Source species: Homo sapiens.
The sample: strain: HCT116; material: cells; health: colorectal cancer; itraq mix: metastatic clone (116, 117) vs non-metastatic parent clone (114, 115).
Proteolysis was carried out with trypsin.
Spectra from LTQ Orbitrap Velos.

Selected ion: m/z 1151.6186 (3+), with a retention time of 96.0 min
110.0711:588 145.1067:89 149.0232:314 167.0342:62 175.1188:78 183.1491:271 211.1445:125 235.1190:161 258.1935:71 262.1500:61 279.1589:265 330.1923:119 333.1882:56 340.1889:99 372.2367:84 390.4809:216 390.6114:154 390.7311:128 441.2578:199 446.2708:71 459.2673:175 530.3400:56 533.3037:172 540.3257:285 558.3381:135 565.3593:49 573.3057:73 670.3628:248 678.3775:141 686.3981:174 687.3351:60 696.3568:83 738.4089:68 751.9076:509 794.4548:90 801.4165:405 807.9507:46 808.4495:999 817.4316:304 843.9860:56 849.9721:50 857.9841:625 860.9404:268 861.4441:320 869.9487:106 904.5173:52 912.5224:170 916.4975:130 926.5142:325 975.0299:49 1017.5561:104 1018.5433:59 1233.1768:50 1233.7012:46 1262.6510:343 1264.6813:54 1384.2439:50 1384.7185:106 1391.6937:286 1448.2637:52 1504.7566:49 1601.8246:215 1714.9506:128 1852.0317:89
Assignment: (+144.10)-LNSVQSSERPLFLVHPIEGSTTVFHSLASR, 99%
Formula: C151[13C]3H246N43[15N]O46; Monoisotopic mass: 3451.8334 Da; Mass error: +0.2 ppm; Share of listed intensity explained: 81%; Protein's organism: Homo sapiens; Observed mass: 3451.834 Da
Marked peaks: 175.1188: y1, 262.1500: y2, 333.1882: y3, 446.2708: y4, 533.3037: y5, 670.3628: y6, 817.4316: y7, 916.4975: y8, 1017.5561: y9, 1262.6510: y12, 1391.6937: y13, 696.3568: y13^2, 1601.8246: y15, 801.4165: y15^2, 869.9487: y16^2, 1384.2439: y25^2, 1448.2637: y26^2, 258.1935: b1, 372.2367: b2, 459.2673: b3, 558.3381: b4, 686.3981: b5, 573.3057: b9^2, 678.3775: b11^2, 751.9076: b12^2, 808.4495: b13^2, 1714.9506: b14, 857.9841: b14^2, 1852.0317: b15, 926.5142: b15^2, 975.0299: b16^2, 687.3351: y13-18^2, 860.9404: y16-18^2, 861.4441: y16-17^2, 441.2578: b3-18, 540.3257: b4-18, 530.3400: a4, 183.1491: int. PL-28, 211.1445: int. PL, 235.1190: int. HP, 340.1889: int. PIE, 110.0711: imm. H, 145.1067: whole tag, 1018.5433: y9 isotope